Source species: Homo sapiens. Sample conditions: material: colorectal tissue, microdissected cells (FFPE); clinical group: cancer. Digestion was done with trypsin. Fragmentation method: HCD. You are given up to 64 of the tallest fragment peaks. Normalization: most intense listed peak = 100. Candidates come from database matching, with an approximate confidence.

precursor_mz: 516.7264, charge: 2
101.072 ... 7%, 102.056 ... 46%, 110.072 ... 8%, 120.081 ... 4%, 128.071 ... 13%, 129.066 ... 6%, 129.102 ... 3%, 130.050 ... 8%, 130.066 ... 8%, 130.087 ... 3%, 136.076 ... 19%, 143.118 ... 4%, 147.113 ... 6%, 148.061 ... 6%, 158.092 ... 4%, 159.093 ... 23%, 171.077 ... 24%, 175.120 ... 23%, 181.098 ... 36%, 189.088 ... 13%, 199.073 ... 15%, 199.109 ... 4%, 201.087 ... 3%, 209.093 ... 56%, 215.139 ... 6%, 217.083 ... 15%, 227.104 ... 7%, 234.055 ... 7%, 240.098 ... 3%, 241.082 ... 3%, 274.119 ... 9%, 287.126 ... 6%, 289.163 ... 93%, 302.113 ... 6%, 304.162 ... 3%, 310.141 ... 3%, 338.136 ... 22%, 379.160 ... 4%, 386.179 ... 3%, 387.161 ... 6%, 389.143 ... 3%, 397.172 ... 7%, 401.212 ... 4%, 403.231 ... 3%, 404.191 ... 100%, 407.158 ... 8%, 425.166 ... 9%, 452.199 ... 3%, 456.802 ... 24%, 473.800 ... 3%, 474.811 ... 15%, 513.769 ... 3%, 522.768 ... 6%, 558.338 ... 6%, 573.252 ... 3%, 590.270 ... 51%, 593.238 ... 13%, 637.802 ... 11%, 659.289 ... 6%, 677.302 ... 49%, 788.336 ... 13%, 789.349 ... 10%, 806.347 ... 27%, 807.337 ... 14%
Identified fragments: 175.120 y1 +R, 289.163 y3 +GG, 404.191 y4 +D, 590.270 y5 +W, 677.302 y6 +S, 806.347 y7 +E, 452.199 y8++ +P, 227.104 b2 +EP, 158.092 y1-NH3, 386.179 y4-H2O, 387.161 y4-NH3, 287.126 y5-NH3++, 659.289 y6-H2O, 788.336 y7-H2O, 209.093 b2-H2O, 338.136 b3-H2O, 425.166 b4-H2O, 102.056 a1, 199.109 a2, 189.088 int(ES-CO), 199.073 int(ES-H2O), 217.083 int(ES), 274.119 int(SW), 302.113 int(WD), 159.093 W immonium
Top hit: EPESWDGGR 99%
PTMs: none
Formula: C43H61N13O17
Calculated monoisotopic mass: 1031.4308 Da
Cleavages seen: 7 of 8
Precursor neutral mass: 1031.438 Da
Order not shown by the fragments: none